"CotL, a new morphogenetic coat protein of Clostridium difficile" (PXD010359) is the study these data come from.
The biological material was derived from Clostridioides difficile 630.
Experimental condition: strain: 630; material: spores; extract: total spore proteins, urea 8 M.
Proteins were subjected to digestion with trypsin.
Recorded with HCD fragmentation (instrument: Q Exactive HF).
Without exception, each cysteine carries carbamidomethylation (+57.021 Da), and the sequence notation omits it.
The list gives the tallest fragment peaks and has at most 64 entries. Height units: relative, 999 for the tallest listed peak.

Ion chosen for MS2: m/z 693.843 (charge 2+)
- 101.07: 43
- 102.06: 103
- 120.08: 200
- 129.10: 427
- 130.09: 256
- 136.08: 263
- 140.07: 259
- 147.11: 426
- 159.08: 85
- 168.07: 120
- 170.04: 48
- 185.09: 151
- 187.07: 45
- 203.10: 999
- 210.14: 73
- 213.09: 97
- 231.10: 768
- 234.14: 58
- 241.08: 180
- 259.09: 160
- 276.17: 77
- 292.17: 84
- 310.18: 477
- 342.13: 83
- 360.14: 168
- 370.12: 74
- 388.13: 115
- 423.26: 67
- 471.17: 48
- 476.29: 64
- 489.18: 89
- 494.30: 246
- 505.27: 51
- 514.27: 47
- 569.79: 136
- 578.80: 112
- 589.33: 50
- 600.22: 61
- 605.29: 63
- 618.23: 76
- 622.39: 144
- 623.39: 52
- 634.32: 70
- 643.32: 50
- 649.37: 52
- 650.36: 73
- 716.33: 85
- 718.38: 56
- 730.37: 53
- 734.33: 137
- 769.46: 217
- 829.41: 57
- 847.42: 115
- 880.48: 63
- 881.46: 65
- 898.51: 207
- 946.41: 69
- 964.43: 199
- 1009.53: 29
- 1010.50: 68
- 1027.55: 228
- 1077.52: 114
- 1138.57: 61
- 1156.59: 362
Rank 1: TEEEEFKAIYK
Certainty: high
Theoretical neutral mass: 1385.6715 Da; Explained intensity: 80%; Taxon: Clostridioides difficile; Neutral mass: 1385.671 Da
What each peak is:
102.06,immonium E
120.08,immonium F
129.10,y1-H2O
130.09,y1-NH3
136.08,immonium Y
147.11,y1
203.10,a2
213.09,b2-H2O
231.10,b2
241.08,EE-H2O internal
259.09,EE internal
276.17,FK internal
292.17,y2-H2O
310.18,y2
342.13,b3-H2O
360.14,b3
370.12,EEE-H2O internal
388.13,EEE internal
423.26,y3
471.17,b4-H2O
476.29,y4-H2O
489.18,b4
494.30,y4
505.27,y8-H2O 2+
514.27,y8 2+
569.79,y9-H2O 2+
578.80,y9 2+
600.22,b5-H2O
618.23,b5
622.39,y5
634.32,y10-H2O 2+
643.32,y10 2+
769.46,y6
898.51,y7
946.41,b8-H2O
964.43,b8
1027.55,y8
1077.52,b9
1138.57,y9-H2O
1156.59,y9